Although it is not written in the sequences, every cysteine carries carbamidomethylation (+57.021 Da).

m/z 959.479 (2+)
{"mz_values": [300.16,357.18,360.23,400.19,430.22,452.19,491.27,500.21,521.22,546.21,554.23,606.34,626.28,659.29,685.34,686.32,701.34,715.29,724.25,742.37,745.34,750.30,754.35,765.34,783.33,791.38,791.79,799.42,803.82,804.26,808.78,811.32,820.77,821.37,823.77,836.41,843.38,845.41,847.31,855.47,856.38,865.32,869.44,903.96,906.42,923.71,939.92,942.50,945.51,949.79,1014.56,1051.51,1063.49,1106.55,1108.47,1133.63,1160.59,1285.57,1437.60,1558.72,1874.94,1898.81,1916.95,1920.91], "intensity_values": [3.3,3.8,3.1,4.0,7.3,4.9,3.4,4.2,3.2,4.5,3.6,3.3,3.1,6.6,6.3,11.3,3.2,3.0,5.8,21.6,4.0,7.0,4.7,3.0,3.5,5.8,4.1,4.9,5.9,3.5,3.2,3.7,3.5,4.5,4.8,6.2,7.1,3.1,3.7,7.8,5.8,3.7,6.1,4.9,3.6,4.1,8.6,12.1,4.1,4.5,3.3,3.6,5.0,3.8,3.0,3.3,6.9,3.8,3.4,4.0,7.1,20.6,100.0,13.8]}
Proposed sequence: FVIMGDQNASPVEGNAIR
How sure: 90%
Elemental formula: C82H132N24O27S
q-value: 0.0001
Taxon: Flavobacterium johnsoniae
Neutral mass: 1916.943 Da
Order taken from the database: F1-V2, G5-Q7, N8-A9, P11-R18
Peak identities: {"y9": 942.50, "y8": 855.47, "y16(2+)": 836.41, "b7": 791.38, "b10": 1063.49, "y15": 1558.72, "b4": 491.27, "b3": 360.23}

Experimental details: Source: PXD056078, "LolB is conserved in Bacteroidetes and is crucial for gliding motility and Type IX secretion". Sample species: Flavobacterium johnsoniae. Proteolysis was carried out with trypsin. The spectra were recorded on timsTOF Pro.